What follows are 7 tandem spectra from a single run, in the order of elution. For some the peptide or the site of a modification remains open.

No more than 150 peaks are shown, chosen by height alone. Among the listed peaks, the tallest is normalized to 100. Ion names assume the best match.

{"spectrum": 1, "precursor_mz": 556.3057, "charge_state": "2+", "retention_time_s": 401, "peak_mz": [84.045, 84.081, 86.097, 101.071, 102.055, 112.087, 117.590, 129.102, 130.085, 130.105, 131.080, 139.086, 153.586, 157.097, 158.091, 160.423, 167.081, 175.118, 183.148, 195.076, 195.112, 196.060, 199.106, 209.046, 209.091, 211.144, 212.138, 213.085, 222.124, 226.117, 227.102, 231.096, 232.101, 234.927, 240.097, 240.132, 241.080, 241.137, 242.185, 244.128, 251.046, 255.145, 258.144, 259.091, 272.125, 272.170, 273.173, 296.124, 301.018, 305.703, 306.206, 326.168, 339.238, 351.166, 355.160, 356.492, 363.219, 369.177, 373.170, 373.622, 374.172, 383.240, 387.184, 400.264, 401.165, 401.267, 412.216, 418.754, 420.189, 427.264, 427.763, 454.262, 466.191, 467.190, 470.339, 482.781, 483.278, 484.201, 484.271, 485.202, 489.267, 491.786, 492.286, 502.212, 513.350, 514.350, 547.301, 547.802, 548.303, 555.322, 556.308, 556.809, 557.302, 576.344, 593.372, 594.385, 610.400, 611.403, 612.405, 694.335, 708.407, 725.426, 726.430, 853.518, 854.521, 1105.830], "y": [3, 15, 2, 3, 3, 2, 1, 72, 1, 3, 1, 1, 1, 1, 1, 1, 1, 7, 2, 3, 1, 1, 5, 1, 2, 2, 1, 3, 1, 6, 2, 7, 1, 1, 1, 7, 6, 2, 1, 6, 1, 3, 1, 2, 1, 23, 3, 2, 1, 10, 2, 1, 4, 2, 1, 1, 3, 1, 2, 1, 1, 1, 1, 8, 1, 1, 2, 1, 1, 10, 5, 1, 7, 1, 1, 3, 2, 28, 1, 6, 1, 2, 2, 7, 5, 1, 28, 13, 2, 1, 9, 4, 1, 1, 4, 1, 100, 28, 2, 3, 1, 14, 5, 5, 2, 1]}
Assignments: -
Call: no peptide assigned

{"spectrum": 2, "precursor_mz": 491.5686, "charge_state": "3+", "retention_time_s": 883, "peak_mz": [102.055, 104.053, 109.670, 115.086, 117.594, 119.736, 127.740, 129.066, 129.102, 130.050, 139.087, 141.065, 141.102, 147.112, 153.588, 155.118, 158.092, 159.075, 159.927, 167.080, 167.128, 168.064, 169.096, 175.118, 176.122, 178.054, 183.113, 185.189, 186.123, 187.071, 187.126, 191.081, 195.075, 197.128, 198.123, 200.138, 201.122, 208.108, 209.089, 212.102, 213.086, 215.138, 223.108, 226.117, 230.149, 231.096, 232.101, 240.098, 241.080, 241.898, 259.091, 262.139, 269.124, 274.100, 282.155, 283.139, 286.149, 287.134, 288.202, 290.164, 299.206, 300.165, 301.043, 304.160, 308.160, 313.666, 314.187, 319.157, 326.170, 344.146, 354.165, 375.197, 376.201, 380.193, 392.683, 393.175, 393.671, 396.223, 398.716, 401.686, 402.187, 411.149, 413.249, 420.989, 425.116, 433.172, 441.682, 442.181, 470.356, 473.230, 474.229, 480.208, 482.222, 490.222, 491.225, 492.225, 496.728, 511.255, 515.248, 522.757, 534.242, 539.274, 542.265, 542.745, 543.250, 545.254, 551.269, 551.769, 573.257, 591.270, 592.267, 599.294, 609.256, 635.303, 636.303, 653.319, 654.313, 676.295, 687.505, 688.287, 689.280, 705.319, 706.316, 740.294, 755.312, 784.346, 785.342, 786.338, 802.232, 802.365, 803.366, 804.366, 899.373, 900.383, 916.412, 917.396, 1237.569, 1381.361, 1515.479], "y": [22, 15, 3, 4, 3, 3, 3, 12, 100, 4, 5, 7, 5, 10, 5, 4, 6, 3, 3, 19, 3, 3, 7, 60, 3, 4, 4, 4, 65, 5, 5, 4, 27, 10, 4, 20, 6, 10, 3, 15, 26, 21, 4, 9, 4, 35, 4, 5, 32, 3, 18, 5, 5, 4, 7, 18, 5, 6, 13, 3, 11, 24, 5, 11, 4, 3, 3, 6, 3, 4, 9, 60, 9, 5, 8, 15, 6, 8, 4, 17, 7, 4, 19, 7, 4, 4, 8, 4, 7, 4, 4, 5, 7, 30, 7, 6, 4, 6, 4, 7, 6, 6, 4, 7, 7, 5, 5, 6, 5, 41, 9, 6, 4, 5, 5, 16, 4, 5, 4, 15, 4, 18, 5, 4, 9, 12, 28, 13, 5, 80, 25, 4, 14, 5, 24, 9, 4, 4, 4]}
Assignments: [(175.118, "y1"), (304.160, "y2"), (375.197, "y3"), (591.270, "y5"), (705.319, "y6"), (802.365, "y7"), (401.686, "y7^2"), (916.412, "y8"), (522.757, "y9^2"), (551.269, "y10^2"), (259.091, "b2"), (158.092, "y1-NH3"), (286.149, "y2-H2O"), (287.134, "y2-NH3"), (573.257, "y5-H2O"), (688.287, "y6-NH3"), (785.342, "y7-NH3"), (392.683, "y7-H2O^2"), (393.175, "y7-NH3^2"), (899.373, "y8-NH3"), (542.265, "y10-H2O^2"), (599.294, "y11-NH3^2"), (241.080, "b2-H2O"), (354.165, "b3-H2O"), (539.274, "b5-H2O"), (653.319, "b6-H2O"), (654.313, "b6-NH3"), (102.055, "a1"), (231.096, "a2"), (159.075, "internal-DA-CO"), (186.123, "internal-GK"), (187.071, "internal-DA"), (212.102, "internal-NP"), (299.206, "internal-LGK"), (300.165, "internal-GKN"), (413.249, "internal-LGKN"), (176.122, "y1+i"), (187.126, "internal-GK+i"), (232.101, "a2+i"), (376.201, "y3+i"), (402.187, "y7^2+i"), (551.769, "y10^2+i"), (706.316, "y6+i"), (786.338, "y7-NH3+i"), (803.366, "y7+i"), (804.366, "y7+2i"), (900.383, "y8-NH3+i")]
Call: EELGKNPNTDAER (confidence 99%)
Backbone bonds with an ion: 10 of 12

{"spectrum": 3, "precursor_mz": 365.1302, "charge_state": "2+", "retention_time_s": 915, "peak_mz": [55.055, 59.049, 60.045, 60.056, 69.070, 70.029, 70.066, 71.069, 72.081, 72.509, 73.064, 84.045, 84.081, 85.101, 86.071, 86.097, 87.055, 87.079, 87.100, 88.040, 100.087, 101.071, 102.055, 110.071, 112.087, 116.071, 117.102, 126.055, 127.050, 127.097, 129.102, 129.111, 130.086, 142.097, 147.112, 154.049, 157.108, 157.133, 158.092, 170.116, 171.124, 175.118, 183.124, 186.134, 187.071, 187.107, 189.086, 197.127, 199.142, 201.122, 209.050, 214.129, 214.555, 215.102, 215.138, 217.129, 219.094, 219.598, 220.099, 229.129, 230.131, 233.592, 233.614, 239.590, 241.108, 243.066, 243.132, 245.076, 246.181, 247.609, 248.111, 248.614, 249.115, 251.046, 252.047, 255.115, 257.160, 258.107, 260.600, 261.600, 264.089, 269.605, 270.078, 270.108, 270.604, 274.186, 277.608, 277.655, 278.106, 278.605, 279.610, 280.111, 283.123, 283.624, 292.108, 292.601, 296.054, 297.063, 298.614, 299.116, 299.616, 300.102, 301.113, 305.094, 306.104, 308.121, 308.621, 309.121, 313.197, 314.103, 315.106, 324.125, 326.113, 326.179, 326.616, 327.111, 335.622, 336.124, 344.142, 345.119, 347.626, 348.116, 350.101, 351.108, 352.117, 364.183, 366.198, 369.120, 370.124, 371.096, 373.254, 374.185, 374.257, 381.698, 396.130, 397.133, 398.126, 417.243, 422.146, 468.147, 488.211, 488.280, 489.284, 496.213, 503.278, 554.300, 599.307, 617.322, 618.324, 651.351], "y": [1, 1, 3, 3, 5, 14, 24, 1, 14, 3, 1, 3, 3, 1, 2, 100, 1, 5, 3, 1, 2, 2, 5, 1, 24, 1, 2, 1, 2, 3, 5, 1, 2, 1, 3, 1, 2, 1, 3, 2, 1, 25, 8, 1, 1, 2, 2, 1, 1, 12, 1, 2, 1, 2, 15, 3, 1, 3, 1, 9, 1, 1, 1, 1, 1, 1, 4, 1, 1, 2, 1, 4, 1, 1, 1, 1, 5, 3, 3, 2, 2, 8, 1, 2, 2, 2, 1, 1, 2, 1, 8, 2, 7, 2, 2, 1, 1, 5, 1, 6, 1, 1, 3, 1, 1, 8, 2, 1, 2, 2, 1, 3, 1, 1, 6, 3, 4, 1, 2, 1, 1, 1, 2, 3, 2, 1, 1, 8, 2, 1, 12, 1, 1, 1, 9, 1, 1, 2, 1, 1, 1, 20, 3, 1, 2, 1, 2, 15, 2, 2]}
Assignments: -
Call: unassigned

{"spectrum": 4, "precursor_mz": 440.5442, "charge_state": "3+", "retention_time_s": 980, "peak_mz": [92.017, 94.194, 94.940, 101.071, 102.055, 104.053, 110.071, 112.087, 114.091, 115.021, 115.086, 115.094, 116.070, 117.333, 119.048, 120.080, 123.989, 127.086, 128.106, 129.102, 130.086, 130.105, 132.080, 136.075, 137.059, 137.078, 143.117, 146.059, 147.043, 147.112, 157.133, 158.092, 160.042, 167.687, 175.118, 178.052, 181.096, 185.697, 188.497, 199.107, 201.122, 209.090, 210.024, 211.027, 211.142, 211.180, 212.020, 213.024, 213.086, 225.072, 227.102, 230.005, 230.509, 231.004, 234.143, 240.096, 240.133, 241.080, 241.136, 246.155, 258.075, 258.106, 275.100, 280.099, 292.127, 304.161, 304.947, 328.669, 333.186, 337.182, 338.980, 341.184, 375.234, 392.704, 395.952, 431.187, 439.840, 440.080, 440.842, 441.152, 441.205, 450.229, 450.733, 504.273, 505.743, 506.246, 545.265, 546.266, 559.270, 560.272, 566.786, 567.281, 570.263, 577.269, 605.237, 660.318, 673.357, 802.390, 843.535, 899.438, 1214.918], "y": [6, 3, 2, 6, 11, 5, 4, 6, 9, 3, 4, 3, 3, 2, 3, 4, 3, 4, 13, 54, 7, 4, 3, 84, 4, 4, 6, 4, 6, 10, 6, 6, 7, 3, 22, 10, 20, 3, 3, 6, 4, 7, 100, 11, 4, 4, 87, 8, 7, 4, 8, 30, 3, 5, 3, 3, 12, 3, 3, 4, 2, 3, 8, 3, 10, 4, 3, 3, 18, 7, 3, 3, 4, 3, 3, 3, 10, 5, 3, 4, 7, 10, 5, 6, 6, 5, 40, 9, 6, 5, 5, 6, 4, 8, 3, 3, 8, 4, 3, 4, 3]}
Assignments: [(175.118, "y1"), (333.186, "y3"), (545.265, "y5"), (673.357, "y6"), (337.182, "y6^2"), (450.229, "y8^2"), (292.127, "b2"), (158.092, "y1-NH3"), (431.187, "y4-NH3"), (328.669, "y6-NH3^2"), (505.743, "y9-H2O^2"), (570.263, "y10-NH3^2"), (275.100, "b2-NH3"), (101.071, "Q immonium"), (102.055, "E immonium"), (112.087, "R-NH3 immonium"), (136.075, "Y immonium"), (137.078, "Y immonium+i"), (450.733, "y8^2+i"), (506.246, "y9-H2O^2+i"), (546.266, "y5+i")]
Call: YQEPEKPDASR (confidence 98%)
Backbone bonds with an ion: 6 of 10

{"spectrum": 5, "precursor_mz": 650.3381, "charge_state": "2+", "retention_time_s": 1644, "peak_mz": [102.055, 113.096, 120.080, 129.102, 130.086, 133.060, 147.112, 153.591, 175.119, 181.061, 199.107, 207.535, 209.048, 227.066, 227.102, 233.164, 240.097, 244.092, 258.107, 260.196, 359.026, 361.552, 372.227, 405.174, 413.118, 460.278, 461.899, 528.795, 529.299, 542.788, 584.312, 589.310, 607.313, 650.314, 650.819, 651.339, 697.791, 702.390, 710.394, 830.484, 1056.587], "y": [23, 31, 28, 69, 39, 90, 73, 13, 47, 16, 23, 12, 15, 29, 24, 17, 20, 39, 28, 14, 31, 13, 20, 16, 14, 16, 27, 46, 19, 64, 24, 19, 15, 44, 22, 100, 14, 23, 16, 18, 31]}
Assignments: [(147.112, "y1"), (460.278, "y4"), (589.310, "y5"), (702.390, "y6"), (830.484, "y7"), (1056.587, "y9"), (528.795, "y9^2"), (244.092, "b2"), (129.102, "y1-H2O"), (130.086, "y1-NH3"), (584.312, "y10-NH3^2"), (227.066, "b2-NH3"), (102.055, "E immonium"), (529.299, "y9^2+i")]
Call: DQPEKLELAEK (confidence 90%)
Backbone bonds with an ion: 6 of 10

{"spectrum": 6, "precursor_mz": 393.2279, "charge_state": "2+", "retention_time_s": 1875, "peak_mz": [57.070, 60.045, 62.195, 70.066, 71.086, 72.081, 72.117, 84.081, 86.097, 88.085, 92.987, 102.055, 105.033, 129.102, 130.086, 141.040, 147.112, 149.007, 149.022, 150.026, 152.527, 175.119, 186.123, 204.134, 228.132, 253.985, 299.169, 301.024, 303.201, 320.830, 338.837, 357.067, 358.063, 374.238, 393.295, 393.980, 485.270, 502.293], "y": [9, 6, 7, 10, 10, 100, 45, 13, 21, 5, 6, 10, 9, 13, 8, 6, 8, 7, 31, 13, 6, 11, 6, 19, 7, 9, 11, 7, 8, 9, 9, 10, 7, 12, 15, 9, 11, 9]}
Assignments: -
Call: unknown

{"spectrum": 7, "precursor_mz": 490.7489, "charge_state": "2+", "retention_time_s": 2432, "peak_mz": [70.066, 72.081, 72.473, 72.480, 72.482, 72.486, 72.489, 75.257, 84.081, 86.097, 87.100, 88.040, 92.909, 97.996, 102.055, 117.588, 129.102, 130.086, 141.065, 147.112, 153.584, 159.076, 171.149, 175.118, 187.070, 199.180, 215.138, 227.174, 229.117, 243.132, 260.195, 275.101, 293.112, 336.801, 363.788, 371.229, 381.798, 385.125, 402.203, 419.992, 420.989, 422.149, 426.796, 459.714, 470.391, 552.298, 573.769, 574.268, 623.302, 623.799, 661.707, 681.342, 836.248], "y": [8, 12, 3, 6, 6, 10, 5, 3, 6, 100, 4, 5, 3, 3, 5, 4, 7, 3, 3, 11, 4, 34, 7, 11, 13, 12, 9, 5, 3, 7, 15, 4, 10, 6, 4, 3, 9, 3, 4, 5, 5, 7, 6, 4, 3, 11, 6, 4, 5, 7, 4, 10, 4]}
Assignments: [(147.112, "y1"), (260.195, "y2"), (552.298, "y4"), (681.342, "y5"), (187.070, "b2"), (129.102, "y1-H2O"), (130.086, "y1-NH3"), (371.229, "y3-H2O"), (88.040, "a1"), (159.076, "a2"), (215.138, "internal-IE-CO"), (243.132, "internal-IE"), (275.101, "internal-EY-H2O"), (293.112, "internal-EY"), (84.081, "K-NH3 immonium"), (86.097, "L/I immonium"), (102.055, "E immonium"), (87.100, "L/I immonium+i")]
Call: DAIEYEIK (confidence 85%)
Backbone bonds with an ion: 5 of 7

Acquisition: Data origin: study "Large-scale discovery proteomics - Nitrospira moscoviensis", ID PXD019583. Source species: Nitrospira moscoviensis. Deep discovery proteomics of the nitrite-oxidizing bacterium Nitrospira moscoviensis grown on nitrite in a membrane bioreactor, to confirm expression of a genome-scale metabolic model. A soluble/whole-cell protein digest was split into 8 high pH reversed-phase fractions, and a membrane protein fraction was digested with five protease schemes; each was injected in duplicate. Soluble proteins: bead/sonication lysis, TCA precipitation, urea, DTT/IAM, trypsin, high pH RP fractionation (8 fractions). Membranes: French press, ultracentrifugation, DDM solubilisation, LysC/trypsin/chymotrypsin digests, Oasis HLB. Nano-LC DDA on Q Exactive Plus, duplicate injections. Conditions of this sample: run type: fraction series; strain: M-1; genome: NZ_CP011801.1; material: cells; medium: NOB mineral salts medium with nitrite; setting: membrane bioreactor, steady state; extract: soluble protein fraction, high pH reversed-phase fractionated; fraction: high pH fraction 1. The digestion used trypsin.